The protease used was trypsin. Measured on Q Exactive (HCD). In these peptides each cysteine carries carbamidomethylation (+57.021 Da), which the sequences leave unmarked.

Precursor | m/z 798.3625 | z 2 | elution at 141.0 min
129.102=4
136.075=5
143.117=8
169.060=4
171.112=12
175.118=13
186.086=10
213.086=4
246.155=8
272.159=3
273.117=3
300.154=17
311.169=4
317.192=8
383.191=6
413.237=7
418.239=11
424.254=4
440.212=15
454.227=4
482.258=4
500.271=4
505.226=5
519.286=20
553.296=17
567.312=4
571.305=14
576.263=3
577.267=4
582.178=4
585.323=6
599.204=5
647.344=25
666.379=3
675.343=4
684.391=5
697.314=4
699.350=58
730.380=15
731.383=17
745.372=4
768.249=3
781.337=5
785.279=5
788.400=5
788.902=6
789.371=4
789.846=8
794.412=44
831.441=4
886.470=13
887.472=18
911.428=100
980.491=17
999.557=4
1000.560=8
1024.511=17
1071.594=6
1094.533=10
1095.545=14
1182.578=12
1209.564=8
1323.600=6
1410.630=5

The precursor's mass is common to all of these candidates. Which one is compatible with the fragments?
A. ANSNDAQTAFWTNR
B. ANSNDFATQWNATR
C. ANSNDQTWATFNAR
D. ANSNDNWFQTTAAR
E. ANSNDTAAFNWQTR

Choose D, ANSNDNWFQTTAAR.

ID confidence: confident
Assigned peaks:
mz,ion
175.118,y(1)
246.155,y(2)
317.192,y(3)
418.239,y(4)
519.286,y(5)
647.344,y(6)
794.412,y(7)
980.491,y(8)
1094.533,y(9)
1209.564,y(10)
1323.600,y(11)
1410.630,y(12)
186.086,b(2)
273.117,b(3)
169.060,b(2)-NH3
599.204,b(6)-NH3
785.279,b(7)-NH3
789.846,parent-NH3++